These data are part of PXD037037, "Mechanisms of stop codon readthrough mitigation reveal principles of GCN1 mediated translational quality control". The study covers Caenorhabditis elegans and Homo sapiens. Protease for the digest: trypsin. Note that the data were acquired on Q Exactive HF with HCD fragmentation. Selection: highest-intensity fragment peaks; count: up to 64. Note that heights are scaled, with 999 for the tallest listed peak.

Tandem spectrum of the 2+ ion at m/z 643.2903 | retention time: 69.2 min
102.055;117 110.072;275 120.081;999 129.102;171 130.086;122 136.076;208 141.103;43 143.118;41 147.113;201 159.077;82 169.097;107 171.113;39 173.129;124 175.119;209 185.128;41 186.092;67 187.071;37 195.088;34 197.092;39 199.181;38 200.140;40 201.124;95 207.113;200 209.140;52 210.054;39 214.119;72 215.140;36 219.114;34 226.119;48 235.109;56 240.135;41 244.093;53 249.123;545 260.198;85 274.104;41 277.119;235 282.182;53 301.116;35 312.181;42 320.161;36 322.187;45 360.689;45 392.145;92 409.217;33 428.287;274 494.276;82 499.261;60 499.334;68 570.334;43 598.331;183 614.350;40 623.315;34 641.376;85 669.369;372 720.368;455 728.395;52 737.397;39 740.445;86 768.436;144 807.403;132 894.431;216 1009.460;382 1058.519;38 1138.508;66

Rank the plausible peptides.
1. FEDSSPETAFR | near certain, 99%

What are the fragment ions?
ion	m/z
immonium F	120.081
a2	249.123
y6	720.368
y9	1009.460
b2	277.119
y8	894.431
y1	175.119
y7	807.403
immonium E	102.055
b3	392.145
y4	494.276
y10	1138.508
y6^2	360.689
y2	322.187
int(TAF)	320.161
int(AF)	219.114
y5	623.315
Probable co-eluting peptide: NREVVAVTGDGTNDAPALK/3 at m/z 643.00, with y1 147.113, y2 260.198, y4 428.287, b4 499.261, b5 598.331, y6 614.350, b6 669.369, y7 728.395, b7 768.436, y11 1058.519